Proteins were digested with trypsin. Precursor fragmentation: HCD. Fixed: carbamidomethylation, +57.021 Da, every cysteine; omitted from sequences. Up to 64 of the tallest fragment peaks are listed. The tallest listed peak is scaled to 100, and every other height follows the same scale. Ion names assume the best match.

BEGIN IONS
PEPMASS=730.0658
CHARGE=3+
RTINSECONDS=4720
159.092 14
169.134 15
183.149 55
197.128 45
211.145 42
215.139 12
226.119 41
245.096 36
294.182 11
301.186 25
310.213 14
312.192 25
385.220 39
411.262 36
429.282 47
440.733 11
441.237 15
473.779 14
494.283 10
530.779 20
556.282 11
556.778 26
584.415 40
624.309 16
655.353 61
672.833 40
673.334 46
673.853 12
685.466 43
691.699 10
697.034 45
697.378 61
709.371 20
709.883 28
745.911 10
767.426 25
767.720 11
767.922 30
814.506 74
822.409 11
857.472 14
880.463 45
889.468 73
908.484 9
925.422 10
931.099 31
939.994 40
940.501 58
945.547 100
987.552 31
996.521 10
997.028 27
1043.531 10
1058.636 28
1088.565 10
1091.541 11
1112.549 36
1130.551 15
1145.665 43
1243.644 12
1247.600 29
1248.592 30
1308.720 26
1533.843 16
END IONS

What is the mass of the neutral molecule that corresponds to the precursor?
The calculation (m/z − 1.00728) × 3 returns 2187.176 Da.

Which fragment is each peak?
y5 (584.415) | y6 +T (685.466) | y7 +E (814.506) | y8 +M (945.547) | y9 +I (1058.636) | y10 +S (1145.665) | y11 +Y (1308.720) | y13 +PQ (1533.843) | y13²⁺ (767.426) | y15²⁺ +PM[Oxidation] (889.468) | y16²⁺ +T (939.994) | y17²⁺ +I (996.521) | b2 +VP (197.128) | b3 +I (310.213) | b4 +T (411.262) | b6 +PM[Oxidation] (655.353) | b8 +PQ (880.463) | b9 +Y (1043.531) | b10 +S (1130.551) | b11 +I (1243.644) | y12-H2O²⁺ (709.883) | y15-CH4SO²⁺ (857.472) | b10-H2O (1112.549) | a2 (169.134) | internal PI-CO (183.149) | internal PI (211.145) | internal IT (215.139) | internal PQ (226.119) | internal PM[Oxidation] (245.096) | internal PIT-H2O (294.182) | internal PIT (312.192) | internal PITPM[Oxidation] (556.282) | y13²⁺ isotope (767.922) | y16²⁺ isotope (940.501)

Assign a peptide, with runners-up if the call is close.
VPITPM[Oxidation]PQYSIMETPVLKK
ID confidence: very likely, 95%
Not ruled out: none in contention

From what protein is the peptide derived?
Structure-specific endonuclease subunit SLX4 (SLX4, Q8IY92), residues 1558 to 1576.